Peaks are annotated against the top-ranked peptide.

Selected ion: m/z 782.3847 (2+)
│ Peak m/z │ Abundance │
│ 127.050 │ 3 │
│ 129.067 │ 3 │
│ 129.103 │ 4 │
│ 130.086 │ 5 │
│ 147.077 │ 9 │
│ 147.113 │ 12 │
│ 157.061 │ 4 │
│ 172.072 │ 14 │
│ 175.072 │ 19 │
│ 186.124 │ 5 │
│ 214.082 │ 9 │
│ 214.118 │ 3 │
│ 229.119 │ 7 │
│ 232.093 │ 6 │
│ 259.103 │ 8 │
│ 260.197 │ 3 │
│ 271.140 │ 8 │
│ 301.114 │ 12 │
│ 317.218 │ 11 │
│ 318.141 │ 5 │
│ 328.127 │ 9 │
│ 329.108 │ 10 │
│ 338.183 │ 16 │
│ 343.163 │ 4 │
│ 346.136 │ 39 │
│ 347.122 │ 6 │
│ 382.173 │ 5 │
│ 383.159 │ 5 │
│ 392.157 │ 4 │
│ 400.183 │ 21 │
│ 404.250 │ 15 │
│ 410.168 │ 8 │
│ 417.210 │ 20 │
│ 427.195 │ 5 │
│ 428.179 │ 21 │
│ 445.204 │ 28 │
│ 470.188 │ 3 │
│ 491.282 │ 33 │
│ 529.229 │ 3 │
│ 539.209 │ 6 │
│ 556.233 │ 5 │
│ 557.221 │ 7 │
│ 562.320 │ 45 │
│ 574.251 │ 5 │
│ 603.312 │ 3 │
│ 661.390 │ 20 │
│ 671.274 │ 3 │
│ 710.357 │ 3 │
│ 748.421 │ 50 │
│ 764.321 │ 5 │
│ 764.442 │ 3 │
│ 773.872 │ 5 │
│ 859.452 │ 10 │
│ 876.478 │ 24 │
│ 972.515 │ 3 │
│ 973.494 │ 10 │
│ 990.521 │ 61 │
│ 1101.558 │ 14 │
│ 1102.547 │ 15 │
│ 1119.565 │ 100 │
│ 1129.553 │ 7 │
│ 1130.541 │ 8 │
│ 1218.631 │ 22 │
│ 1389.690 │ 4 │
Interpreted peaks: y(1) 147.113, y(2) 260.197, y(3) 317.218, y(4) 404.250, y(5) 491.282, y(6) 562.320, y(7) 661.390, y(8) 748.421, y(9) 876.478, y(10) 990.521, y(11) 1119.565, y(12) 1218.631, y(14) 1389.690, b(2) 175.072, b(3) 232.093, b(4) 346.136, b(5) 445.204, b(6) 574.251, y(1)-H2O 129.103, y(1)-NH3 130.086, y(9)-NH3 859.452, y(10)-H2O 972.515, y(10)-NH3 973.494, y(11)-H2O 1101.558, y(11)-NH3 1102.547, b(2)-H2O 157.061, b(3)-H2O 214.082, b(4)-H2O 328.127, b(4)-NH3 329.108, b(5)-H2O 427.195, b(5)-NH3 428.179, b(6)-H2O 556.233, b(6)-NH3 557.221, a(2) 147.077, a(4) 318.141, a(5) 417.210, precursor-NH3++ 773.872, internal GN 172.072, internal NV-CO 186.124, internal NV 214.118, internal VE 229.119, internal SGN 259.103, internal GNV 271.140, internal NVE 343.163, internal GNVE 400.183
Candidates:
- SSGNVENQSVASSGLK | 99%
Modifications: none; Matched intensity: 88%; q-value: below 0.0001; Stretches of unproven order: none

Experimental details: Origin (species): Arabidopsis thaliana. The sample: material: seedlings; time: 8 days growth, 6 h biotin labelling; medium: liquid medium; extract: streptavidin-purified biotinylated proteins, on-bead trypsin digest. Digestion protease: trypsin. Spectra from Q Exactive Plus.